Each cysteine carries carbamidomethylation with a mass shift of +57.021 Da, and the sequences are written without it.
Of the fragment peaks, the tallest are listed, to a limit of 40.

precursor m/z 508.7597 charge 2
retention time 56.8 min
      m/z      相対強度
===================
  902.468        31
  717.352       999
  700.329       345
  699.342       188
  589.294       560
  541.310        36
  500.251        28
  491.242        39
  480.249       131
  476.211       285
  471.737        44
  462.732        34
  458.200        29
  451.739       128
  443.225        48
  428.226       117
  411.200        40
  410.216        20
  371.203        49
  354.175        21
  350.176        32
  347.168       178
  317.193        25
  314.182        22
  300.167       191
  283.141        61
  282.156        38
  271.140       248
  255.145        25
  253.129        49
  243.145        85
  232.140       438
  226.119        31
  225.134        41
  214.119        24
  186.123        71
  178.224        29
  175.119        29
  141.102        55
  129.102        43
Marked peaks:
  175.12 y1
  232.14 y2
  282.16 b2-H2O
  283.14 b2-NH3
  300.17 b2
  347.17 y3
  350.18 y6-H2O++
  371.20 internal K(+114.04)Q
  410.22 b3-H2O
  411.20 b3-NH3
  428.23 b3
  458.20 y4-H2O
  471.74 y7-NH3++
  476.21 y4
  480.25 y7++
  500.25 p-NH3++
  541.31 b4
  589.29 y5
  699.34 y6-H2O
  700.33 y6-NH3
  717.35 y6
Leading candidate: GK(+114.04)QLEDGR
Match confidence: 0.99
Formula: C40H69N15O16
Theoretical neutral mass: 1015.5047 Da
Matched intensity: 79%
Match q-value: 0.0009
Measured neutral mass: 1015.505 Da

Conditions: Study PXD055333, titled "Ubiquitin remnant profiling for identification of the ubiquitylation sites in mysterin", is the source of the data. In terms of species, the sample is from Homo sapiens. Experimental condition: strain: HEK293T; material: cells; genotype: mysterin RING finger mutant (H4014N) overexpression; extract: K-ε-GG ubiquitin remnant peptide enrichment. enzyme=trypsin. Tandem mass spectra were obtained on Orbitrap Fusion Lumos by means of HCD fragmentation.